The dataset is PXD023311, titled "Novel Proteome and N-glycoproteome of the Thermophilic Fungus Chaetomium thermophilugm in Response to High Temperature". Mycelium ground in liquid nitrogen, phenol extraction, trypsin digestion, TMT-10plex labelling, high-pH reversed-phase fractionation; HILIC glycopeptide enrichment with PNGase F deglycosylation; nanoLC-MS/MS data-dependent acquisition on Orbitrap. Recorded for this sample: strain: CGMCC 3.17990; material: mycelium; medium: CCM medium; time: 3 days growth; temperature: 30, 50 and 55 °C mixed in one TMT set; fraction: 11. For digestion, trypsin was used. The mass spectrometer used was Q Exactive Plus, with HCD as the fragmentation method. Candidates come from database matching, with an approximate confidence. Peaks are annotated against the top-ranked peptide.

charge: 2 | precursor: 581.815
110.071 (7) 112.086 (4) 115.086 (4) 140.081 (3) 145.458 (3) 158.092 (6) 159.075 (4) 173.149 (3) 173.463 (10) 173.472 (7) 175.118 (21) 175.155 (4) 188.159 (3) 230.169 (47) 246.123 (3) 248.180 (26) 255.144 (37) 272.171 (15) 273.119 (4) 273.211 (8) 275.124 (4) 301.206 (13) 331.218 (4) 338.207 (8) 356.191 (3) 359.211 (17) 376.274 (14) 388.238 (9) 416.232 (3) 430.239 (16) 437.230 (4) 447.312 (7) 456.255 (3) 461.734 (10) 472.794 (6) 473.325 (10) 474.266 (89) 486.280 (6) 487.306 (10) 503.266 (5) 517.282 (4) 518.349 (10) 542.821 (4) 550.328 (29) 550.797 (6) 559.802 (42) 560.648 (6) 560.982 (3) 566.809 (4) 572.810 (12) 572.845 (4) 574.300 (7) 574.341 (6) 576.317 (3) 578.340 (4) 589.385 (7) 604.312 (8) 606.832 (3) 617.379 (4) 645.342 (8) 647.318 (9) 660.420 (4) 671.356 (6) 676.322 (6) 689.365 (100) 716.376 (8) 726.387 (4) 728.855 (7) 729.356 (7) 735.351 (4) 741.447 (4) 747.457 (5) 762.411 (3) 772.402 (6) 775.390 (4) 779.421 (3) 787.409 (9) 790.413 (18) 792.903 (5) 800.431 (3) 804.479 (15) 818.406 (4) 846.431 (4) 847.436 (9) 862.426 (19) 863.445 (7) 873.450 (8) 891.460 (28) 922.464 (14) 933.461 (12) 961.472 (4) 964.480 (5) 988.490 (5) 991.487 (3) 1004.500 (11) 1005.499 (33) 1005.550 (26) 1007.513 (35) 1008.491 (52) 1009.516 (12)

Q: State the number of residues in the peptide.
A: It contains 9 residues.

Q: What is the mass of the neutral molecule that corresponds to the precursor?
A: 1161.615 Da, from (m/z − 1.00728) × 2.

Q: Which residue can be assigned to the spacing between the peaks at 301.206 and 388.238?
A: Gap 87.032: serine (S), residue mass 87.032.

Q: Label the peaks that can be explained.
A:
y1 175.118
y2 272.171
y4 474.266
y6 676.322
y7 775.390
y8 862.426
b1 301.206
b2 388.238
b3 487.306
b4 574.341
b5 689.365
b6 790.413
b7 891.460
y1-NH3 158.092
y2-NH3 255.144
y3-NH3 356.191
y4-H2O 456.255
b5-H2O 671.356
b6-H2O 772.402
b7-H2O 873.450
a1 273.211
prec-H2O²⁺ 572.810
R-NH3 immonium 112.086
whole tag 230.169

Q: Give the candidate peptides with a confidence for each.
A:
1) [TMT6plex]-ASVSDTTPR (confidence 0.99)